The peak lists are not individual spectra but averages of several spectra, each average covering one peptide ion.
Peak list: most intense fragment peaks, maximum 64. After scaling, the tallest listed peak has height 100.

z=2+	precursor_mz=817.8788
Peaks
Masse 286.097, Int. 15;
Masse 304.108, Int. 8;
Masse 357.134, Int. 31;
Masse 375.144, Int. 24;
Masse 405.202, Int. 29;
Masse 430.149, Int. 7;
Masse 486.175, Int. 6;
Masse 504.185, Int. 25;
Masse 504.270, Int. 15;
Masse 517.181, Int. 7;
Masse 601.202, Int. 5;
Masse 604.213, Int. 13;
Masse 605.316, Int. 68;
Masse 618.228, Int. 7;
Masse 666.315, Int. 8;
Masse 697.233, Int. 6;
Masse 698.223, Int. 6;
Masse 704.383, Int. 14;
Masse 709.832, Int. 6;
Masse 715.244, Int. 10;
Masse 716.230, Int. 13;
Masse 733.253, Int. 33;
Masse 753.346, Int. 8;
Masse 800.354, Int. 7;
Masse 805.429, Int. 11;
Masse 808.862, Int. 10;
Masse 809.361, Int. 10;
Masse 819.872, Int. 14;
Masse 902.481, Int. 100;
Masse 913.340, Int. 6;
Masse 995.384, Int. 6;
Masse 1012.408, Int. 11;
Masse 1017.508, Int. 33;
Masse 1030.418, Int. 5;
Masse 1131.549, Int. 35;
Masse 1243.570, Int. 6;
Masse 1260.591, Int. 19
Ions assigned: y3+ +TER (405.202) | y4+ +V (504.270) | y5+ +T (605.316) | y6+ +V (704.383) | y7+ +T (805.429) | y8+ +P (902.481) | y9+ +D (1017.508) | y10+ +N (1131.549) | y11+ +E (1260.591) | y12++ +A (666.315) | y13++ +S (709.832) | y14++ +S (753.346) | b3+ +(ac)-SSS (304.108) | b4+ +A (375.144) | b5+ +E (504.185) | b6+ +N (618.228) | b7+ +D (733.253) | b10+ +PTV (1030.418) | y11-NH3+ (1243.570) | b3-H2O+ (286.097) | b4-H2O+ (357.134) | b5-H2O+ (486.175) | b6-NH3+ (601.202) | b7-H2O+ (715.244) | b7-NH3+ (716.230) | b9-H2O+ (913.340) | b10-H2O+ (1012.408) | parent-H2O++ (808.862) | parent-NH3++ (809.361) | internal-AEND (430.149)
Leading candidate: (ac)-SSSAENDPTVTVTER
Est. probability: 99%
Molecular formula: C65H107N19O30

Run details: The sample under study is from Zea mays. Fragmented using CID.